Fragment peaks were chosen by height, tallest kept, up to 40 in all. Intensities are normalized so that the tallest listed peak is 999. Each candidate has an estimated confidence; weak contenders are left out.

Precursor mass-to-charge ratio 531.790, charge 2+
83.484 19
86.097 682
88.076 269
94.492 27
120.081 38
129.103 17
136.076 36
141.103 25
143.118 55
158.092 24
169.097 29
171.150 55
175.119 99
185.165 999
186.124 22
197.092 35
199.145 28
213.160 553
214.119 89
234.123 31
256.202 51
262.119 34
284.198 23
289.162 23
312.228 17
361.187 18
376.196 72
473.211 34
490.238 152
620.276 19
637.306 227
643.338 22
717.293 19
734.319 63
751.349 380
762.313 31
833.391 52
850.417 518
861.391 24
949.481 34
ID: LVVNFNSNR
ID confidence: confident, 99%
Alternatives: none close
Chemical formula: C46H75N15O14
Theoretical neutral mass: 1061.5618 Da
Explained intensity: 86%
Bonds covered: 8 of 8
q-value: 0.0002
Neutral mass: 1061.565 Da
Fragment assignments: 185.165 -> a2 | 86.097 -> L/I immonium | 213.160 -> b2 | 850.417 -> y7 | 751.349 -> y6 | 637.306 -> y5 | 490.238 -> y4 | 175.119 -> y1 | 214.119 -> int VN | 376.196 -> y3 | 734.319 -> y6-NH3 | 171.150 -> int VV-CO | 833.391 -> y7-NH3 | 120.081 -> F immonium | 262.119 -> int NF | 949.481 -> y8 | 473.211 -> y4-NH3 | 234.123 -> int NF-CO | 199.145 -> int VV | 158.092 -> y1-NH3 | 289.162 -> y2 | 186.124 -> int VN-CO | 620.276 -> y5-NH3 | 361.187 -> int VNF | 312.228 -> b3

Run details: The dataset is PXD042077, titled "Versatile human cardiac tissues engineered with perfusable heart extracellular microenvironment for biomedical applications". Organism of origin: Sus scrofa domesticus. Experimental condition: material: decellularized heart extracellular matrix hydrogel. Digest: trypsin. Acquired on Q Exactive HF with HCD.